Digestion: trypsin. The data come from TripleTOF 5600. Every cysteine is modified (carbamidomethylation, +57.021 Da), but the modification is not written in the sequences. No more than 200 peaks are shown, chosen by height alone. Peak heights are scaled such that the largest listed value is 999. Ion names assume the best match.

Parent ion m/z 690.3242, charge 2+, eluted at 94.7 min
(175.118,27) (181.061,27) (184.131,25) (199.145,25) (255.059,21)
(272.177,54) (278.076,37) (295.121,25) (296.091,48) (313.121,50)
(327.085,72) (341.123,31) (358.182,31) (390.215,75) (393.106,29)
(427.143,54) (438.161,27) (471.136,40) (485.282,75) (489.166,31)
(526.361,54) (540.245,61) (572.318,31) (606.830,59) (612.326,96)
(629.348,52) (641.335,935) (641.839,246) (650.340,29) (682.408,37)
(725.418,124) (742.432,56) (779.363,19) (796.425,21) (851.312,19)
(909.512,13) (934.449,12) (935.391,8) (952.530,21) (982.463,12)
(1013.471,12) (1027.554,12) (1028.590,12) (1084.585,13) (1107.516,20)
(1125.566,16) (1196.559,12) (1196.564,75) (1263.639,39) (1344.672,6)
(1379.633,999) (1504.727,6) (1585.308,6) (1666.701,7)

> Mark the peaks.
y_1 175.118
int(GSGR) 358.182
y_9^2 485.282
b_5-98 540.245
y_11^2 606.830
y_6-17 612.326
y_6 629.348
precursor-98^2 641.335
precursor-98^2 M+1 641.839
y_7 742.432
y_9-17 952.530
y_10 1084.585
precursor 1379.633

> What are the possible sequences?
S[Phospho]QDNILGSGRPR
Reliability: 99%

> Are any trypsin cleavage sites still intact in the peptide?
Zero missed sites.